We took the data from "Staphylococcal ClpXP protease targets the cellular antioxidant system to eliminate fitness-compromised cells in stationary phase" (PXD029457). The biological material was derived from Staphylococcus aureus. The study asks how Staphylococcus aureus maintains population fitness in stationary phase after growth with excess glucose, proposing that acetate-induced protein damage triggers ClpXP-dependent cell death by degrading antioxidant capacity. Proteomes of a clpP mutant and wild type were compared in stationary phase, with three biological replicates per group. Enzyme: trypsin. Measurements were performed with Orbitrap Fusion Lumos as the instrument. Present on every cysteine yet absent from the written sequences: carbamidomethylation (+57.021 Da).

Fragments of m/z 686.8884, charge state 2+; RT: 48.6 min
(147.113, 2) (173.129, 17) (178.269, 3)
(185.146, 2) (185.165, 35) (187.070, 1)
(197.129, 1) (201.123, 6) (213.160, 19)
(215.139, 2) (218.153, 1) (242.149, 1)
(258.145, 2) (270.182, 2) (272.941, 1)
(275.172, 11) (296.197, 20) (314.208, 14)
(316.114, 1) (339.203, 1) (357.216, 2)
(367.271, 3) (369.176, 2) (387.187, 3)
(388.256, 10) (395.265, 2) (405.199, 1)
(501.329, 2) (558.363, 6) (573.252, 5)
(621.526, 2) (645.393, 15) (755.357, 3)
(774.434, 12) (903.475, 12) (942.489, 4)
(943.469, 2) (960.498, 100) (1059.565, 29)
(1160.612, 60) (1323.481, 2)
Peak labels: y1 +K (147.11); y2 +A (218.15); y3 +G (275.17); y4 +I (388.26); y6 +GL (558.36); y7 +S (645.39); y8 +E (774.43); y9 +E (903.48); y10 +G (960.50); y11 +V (1059.57); y12 +T (1160.61); b2 +VI (213.16); b3 +T (314.21); y2-17 (201.12); y3-17 (258.15); y10-18 (942.49); y10-17 (943.47); b3-18 (296.20); b4-18 (395.27); a2 (185.17); internal-GE (187.07); internal-IT-18 (197.13); internal-IT (215.14); internal-IGA (242.15); internal-GEE (316.11); internal-TVGE (387.19)
Best hit: VITVGEESGLIGAK [99%]
Modified residues: none; Chemical formula: C60H105N15O21; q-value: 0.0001; Precursor neutral mass: 1371.762 Da; Order not fixed by the main ion series: V1-I2, G9-L10